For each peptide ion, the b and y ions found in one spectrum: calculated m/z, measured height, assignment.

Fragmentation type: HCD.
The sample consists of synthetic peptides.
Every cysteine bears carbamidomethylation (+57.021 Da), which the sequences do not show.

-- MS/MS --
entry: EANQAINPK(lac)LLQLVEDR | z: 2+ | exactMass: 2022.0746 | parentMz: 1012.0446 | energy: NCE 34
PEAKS
- Mz: 175.119 intensity: 0.20 annotation: y1
- Mz: 201.087 intensity: 0.04 annotation: b2
- Mz: 290.146 intensity: 0.11 annotation: y2
- Mz: 315.130 intensity: 0.06 annotation: b3
- Mz: 419.188 intensity: 0.11 annotation: y3
- Mz: 443.188 intensity: 0.09 annotation: b4
- Mz: 514.226 intensity: 0.20 annotation: b5
- Mz: 518.257 intensity: 0.09 annotation: y4
- Mz: 627.310 intensity: 0.05 annotation: b6
- Mz: 631.341 intensity: 0.09 annotation: y5
- Mz: 641.872 intensity: 0.05 annotation: y10++
- Mz: 741.353 intensity: 0.01 annotation: b7
- Mz: 759.400 intensity: 0.11 annotation: y6
- Mz: 872.484 intensity: 0.20 annotation: y7
- Mz: 985.568 intensity: 0.16 annotation: y8
- Mz: 1151.605 intensity: 0.01 annotation: b10
- Mz: 1185.684 intensity: 0.07 annotation: y9
- Mz: 1282.737 intensity: 1.00 annotation: y10
- Mz: 1396.779 intensity: 0.74 annotation: y11
- Mz: 1509.864 intensity: 0.27 annotation: y12
- Mz: 1580.901 intensity: 0.13 annotation: y13
- Mz: 1708.959 intensity: 0.03 annotation: y14

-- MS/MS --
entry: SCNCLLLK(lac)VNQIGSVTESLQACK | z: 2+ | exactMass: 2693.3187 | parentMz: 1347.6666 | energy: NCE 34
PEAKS
- Mz: 147.113 intensity: 0.35 annotation: y1
- Mz: 1179.567 intensity: 1.00 annotation: y11
- Mz: 1274.623 intensity: 0.34 annotation: b10

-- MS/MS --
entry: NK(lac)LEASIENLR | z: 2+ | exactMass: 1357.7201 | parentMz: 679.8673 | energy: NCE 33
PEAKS
- Mz: 175.119 intensity: 0.20 annotation: y1
- Mz: 288.203 intensity: 0.05 annotation: y2
- Mz: 315.166 intensity: 0.80 annotation: b2
- Mz: 358.185 intensity: 0.01 annotation: b6++
- Mz: 402.246 intensity: 0.08 annotation: y3
- Mz: 428.250 intensity: 0.21 annotation: b3
- Mz: 531.289 intensity: 0.08 annotation: y4
- Mz: 557.293 intensity: 0.03 annotation: b4
- Mz: 628.330 intensity: 0.03 annotation: b5
- Mz: 644.373 intensity: 0.07 annotation: y5
- Mz: 731.405 intensity: 0.27 annotation: y6
- Mz: 802.442 intensity: 0.52 annotation: y7
- Mz: 931.484 intensity: 0.88 annotation: y8
- Mz: 1044.568 intensity: 1.00 annotation: y9

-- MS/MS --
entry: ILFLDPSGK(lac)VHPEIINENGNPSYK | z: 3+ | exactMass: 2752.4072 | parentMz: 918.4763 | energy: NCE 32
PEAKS
- Mz: 147.113 intensity: 0.05 annotation: y1
- Mz: 199.108 intensity: 0.01 annotation: y3++
- Mz: 227.175 intensity: 1.00 annotation: b2
- Mz: 310.176 intensity: 0.06 annotation: y2
- Mz: 374.244 intensity: 0.51 annotation: b3
- Mz: 397.208 intensity: 0.02 annotation: y3
- Mz: 487.328 intensity: 0.03 annotation: b4
- Mz: 494.261 intensity: 0.30 annotation: y4
- Mz: 602.355 intensity: 0.09 annotation: b5
- Mz: 608.304 intensity: 0.04 annotation: y5
- Mz: 640.356 intensity: 0.01 annotation: b11++
- Mz: 665.325 intensity: 0.06 annotation: y6
- Mz: 753.404 intensity: 0.05 annotation: b13++
- Mz: 779.368 intensity: 0.06 annotation: y7
- Mz: 786.440 intensity: 0.01 annotation: b7
- Mz: 806.392 intensity: 0.05 annotation: y14++
- Mz: 855.926 intensity: 0.02 annotation: y15++
- Mz: 908.411 intensity: 0.05 annotation: y8
- Mz: 923.509 intensity: 0.01 annotation: b16++
- Mz: 955.984 intensity: 0.03 annotation: y16++
- Mz: 984.495 intensity: 0.06 annotation: y17++
- Mz: 1022.454 intensity: 0.06 annotation: y9
- Mz: 1028.011 intensity: 0.07 annotation: y18++
- Mz: 1073.563 intensity: 0.01 annotation: b19++
- Mz: 1076.537 intensity: 0.85 annotation: y19++
- Mz: 1134.051 intensity: 0.28 annotation: y20++
- Mz: 1135.538 intensity: 0.14 annotation: y10
- Mz: 1142.646 intensity: 0.01 annotation: b10
- Mz: 1190.593 intensity: 0.20 annotation: y21++
- Mz: 1222.626 intensity: 0.01 annotation: b22++
- Mz: 1248.622 intensity: 0.01 annotation: y11
- Mz: 1264.127 intensity: 0.12 annotation: y22++
- Mz: 1320.669 intensity: 0.01 annotation: y23++
- Mz: 1377.664 intensity: 0.01 annotation: y12
- Mz: 1474.717 intensity: 0.22 annotation: y13
- Mz: 1611.776 intensity: 0.08 annotation: y14
- Mz: 1710.845 intensity: 0.01 annotation: y15
- Mz: 1967.982 intensity: 0.01 annotation: y17

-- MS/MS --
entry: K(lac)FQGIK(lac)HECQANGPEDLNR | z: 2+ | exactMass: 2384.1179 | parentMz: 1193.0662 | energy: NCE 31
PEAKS
- Mz: 175.119 intensity: 0.55 annotation: y1
- Mz: 289.162 intensity: 0.32 annotation: y2
- Mz: 348.192 intensity: 0.34 annotation: b2
- Mz: 402.246 intensity: 1.00 annotation: y3
- Mz: 476.250 intensity: 0.36 annotation: b3
- Mz: 517.273 intensity: 0.59 annotation: y4
- Mz: 533.272 intensity: 0.23 annotation: b4
- Mz: 646.315 intensity: 0.03 annotation: y5
- Mz: 646.356 intensity: 0.65 annotation: b5
- Mz: 743.368 intensity: 0.29 annotation: y6
- Mz: 800.390 intensity: 0.59 annotation: y7
- Mz: 846.472 intensity: 0.14 annotation: b6
- Mz: 914.433 intensity: 0.44 annotation: y8
- Mz: 955.445 intensity: 0.15 annotation: y16++
- Mz: 983.531 intensity: 0.65 annotation: b7
- Mz: 985.470 intensity: 0.58 annotation: y9
- Mz: 1048.989 intensity: 0.08 annotation: b17++
- Mz: 1106.010 intensity: 0.01 annotation: b18++
- Mz: 1112.573 intensity: 0.56 annotation: b8
- Mz: 1642.764 intensity: 0.10 annotation: b13
- Mz: 1909.882 intensity: 0.02 annotation: y16

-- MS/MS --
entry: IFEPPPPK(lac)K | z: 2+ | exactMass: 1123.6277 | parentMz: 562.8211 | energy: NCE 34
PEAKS
- Mz: 147.113 intensity: 0.08 annotation: y1
- Mz: 261.160 intensity: 0.54 annotation: b2
- Mz: 271.171 intensity: 0.06 annotation: y4++
- Mz: 319.697 intensity: 0.40 annotation: y5++
- Mz: 347.229 intensity: 0.07 annotation: y2
- Mz: 368.224 intensity: 0.59 annotation: y6++
- Mz: 390.202 intensity: 0.07 annotation: b3
- Mz: 444.282 intensity: 0.23 annotation: y3
- Mz: 487.255 intensity: 0.01 annotation: b4
- Mz: 541.334 intensity: 0.94 annotation: y4
- Mz: 638.387 intensity: 0.80 annotation: y5
- Mz: 735.440 intensity: 1.00 annotation: y6
- Mz: 864.483 intensity: 0.09 annotation: y7

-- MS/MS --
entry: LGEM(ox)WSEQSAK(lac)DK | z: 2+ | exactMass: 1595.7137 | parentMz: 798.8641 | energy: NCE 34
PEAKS
- Mz: 147.113 intensity: 0.19 annotation: y1
- Mz: 171.113 intensity: 0.19 annotation: b2
- Mz: 262.140 intensity: 0.29 annotation: y2
- Mz: 300.155 intensity: 0.36 annotation: b3
- Mz: 447.191 intensity: 0.23 annotation: b4
- Mz: 462.256 intensity: 0.37 annotation: y3
- Mz: 533.293 intensity: 0.22 annotation: y4
- Mz: 620.325 intensity: 0.46 annotation: y5
- Mz: 633.270 intensity: 0.04 annotation: b5
- Mz: 748.384 intensity: 0.22 annotation: y6
- Mz: 877.426 intensity: 0.32 annotation: y7
- Mz: 964.458 intensity: 1.00 annotation: y8
- Mz: 1150.537 intensity: 0.66 annotation: y9
- Mz: 1297.573 intensity: 0.06 annotation: y10
- Mz: 1483.637 intensity: 0.06 annotation: y12